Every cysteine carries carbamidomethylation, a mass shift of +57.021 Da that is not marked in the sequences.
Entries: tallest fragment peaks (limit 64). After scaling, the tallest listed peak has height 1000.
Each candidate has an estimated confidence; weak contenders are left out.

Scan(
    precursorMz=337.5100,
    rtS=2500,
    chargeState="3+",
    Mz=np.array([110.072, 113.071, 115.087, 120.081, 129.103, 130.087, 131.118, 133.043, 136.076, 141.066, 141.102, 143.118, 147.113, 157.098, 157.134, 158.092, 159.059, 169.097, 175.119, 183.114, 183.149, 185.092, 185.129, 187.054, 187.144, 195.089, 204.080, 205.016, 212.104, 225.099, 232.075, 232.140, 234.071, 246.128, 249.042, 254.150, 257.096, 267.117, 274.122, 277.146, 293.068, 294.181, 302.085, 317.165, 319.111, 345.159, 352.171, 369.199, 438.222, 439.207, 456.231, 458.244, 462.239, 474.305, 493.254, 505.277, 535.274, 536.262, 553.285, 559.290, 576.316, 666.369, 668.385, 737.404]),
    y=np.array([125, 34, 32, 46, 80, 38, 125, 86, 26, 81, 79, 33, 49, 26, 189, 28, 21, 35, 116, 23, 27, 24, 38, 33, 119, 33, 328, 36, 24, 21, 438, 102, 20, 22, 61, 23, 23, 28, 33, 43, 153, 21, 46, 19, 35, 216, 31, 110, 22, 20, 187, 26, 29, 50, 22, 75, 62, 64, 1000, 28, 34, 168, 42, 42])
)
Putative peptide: ICALPSHGR - 90%
Formula: C42H71N15O12S | Calculated mass: 1009.5127 Da | Matched intensity: 69% | Protein: E1A-binding protein p400 (EP400, Q96L91) | Location: 1774-1782 | Precursor neutral mass: 1009.508 Da
Ions assigned: 175.119 y1 | 232.140 y2 | 369.199 y3 | 456.231 y4 | 553.285 y5 | 277.146 y5 2+ | 666.369 y6 | 737.404 y7 | 274.122 b2 | 345.159 b3 | 458.244 b4 | 158.092 y1-NH3 | 352.171 y3-NH3 | 438.222 y4-H2O | 439.207 y4-NH3 | 535.274 y5-H2O | 536.262 y5-NH3 | 246.128 a2 | 317.165 a3 | 157.098 internal-PS-CO | 157.134 internal-AL-CO | 185.092 internal-PS | 185.129 internal-AL | 195.089 internal-HG | 204.080 internal-CA-CO | 225.099 internal-SH | 232.075 internal-CA | 110.072 imm H | 133.043 imm C(cam)

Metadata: Source species: Homo sapiens. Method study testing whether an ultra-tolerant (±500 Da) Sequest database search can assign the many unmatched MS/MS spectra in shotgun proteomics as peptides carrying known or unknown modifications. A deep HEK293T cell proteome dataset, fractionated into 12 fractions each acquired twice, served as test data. The sample: strain: HEK293T; material: cells; method: Q Exactive, data-dependent MS/MS. The enzyme used for digestion was trypsin. Acquired with HCD fragmentation.